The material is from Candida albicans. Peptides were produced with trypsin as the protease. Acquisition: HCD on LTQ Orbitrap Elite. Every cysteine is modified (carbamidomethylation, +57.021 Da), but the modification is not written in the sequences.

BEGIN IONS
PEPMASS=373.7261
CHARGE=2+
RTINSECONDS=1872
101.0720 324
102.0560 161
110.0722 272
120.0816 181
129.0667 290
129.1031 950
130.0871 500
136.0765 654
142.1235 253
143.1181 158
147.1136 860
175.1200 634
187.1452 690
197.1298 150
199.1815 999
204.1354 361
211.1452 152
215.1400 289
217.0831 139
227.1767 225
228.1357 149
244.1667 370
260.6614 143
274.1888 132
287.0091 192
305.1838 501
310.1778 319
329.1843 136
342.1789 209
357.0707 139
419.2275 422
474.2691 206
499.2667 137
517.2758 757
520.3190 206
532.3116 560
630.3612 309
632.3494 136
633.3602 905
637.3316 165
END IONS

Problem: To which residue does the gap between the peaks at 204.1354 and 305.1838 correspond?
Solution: Difference 101.0484, in line with threonine (T) (residue mass 101.0477).

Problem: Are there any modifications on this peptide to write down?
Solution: Negative.

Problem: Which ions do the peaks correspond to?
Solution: y_1-H2O 129.1031, y_1-NH3 130.0871, y_1 147.1136, a_2 187.1452, b_2-H2O 197.1298, y_2 204.1354, b_2 215.1400, y_3 305.1838, int TLN 329.1843, y_4 419.2275, y_5 532.3116, y_6 633.3602

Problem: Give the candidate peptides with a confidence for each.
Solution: ITLNTGK - 0.99

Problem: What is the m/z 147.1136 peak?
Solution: Peak at m/z 147.1136, assigned y_1: the last residue (K), charge 1+.

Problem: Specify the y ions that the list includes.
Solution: y1, y2, y3, y4, y5 and y6.

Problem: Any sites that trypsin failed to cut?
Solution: Zero missed sites.

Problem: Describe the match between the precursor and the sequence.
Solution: Calculation gives m/z 373.7240, hence an error of +5.7 ppm.